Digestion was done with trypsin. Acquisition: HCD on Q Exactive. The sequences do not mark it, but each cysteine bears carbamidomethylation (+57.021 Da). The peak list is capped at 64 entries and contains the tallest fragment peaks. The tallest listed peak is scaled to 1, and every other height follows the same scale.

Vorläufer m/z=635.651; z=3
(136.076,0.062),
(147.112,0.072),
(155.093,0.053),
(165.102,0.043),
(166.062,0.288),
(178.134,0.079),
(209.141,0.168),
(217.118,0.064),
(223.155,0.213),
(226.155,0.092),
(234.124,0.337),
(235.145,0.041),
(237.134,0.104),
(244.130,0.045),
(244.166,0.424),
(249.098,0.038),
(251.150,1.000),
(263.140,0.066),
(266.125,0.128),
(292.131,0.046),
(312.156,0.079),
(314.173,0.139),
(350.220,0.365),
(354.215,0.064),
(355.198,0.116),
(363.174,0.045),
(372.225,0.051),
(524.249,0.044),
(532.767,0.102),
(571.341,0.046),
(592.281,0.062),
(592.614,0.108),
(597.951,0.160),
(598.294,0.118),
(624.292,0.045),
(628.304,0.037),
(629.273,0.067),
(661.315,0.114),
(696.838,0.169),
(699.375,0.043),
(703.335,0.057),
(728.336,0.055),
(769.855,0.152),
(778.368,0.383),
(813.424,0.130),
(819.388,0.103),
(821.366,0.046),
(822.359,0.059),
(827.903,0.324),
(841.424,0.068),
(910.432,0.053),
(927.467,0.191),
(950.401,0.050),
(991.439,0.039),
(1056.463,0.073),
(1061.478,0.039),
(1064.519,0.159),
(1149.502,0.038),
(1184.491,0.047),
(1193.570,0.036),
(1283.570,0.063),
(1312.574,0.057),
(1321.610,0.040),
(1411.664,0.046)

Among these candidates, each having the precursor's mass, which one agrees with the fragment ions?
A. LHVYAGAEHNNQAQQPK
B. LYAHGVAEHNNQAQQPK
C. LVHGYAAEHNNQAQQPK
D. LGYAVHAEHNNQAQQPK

A, which is LHVYAGAEHNNQAQQPK.

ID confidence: secure
Peak annotations: 147.112 -> y1, 244.166 -> y2, 372.225 -> y3, 699.375 -> y6, 813.424 -> y7, 927.467 -> y8, 1064.519 -> y9, 532.767 -> y9(2+), 1193.570 -> y10, 661.315 -> y12(2+), 696.838 -> y13(2+), 778.368 -> y14(2+), 827.903 -> y15(2+), 251.150 -> b2, 350.220 -> b3, 841.424 -> b8, 703.335 -> b13(2+), 226.155 -> y2-H2O, 354.215 -> y3-H2O, 355.198 -> y3-NH3, 910.432 -> y8-NH3, 524.249 -> y9-NH3(2+), 624.292 -> y11-NH3(2+), 769.855 -> y14-NH3(2+), 819.388 -> y15-NH3(2+), 223.155 -> a2, 209.141 -> int HV-CO, 235.145 -> int VY-CO, 237.134 -> int HV, 263.140 -> int VY, 292.131 -> int YAG, 136.076 -> Y immonium